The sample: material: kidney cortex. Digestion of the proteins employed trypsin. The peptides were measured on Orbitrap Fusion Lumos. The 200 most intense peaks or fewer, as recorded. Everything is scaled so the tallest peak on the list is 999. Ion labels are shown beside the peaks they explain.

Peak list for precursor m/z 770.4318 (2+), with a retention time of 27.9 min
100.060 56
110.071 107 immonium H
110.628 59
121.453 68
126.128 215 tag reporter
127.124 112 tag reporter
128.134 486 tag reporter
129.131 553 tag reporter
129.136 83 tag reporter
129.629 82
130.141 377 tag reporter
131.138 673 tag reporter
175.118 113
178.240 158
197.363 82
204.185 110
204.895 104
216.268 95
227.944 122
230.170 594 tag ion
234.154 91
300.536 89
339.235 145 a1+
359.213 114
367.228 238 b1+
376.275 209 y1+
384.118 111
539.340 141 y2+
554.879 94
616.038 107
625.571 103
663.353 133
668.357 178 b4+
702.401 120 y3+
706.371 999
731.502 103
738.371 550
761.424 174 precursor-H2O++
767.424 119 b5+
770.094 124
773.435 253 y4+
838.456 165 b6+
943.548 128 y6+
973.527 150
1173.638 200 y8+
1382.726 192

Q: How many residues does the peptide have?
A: Residues: 9.

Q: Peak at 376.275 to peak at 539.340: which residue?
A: The distance between the peaks is 163.065, which fits the residue mass of tyrosine (Y), 163.063.

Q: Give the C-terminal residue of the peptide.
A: Lysine (K)

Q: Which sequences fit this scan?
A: [TMT6plex]-HTEAVAYYK[TMT6plex] (secure)

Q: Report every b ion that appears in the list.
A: b1, b4, b5 and b6.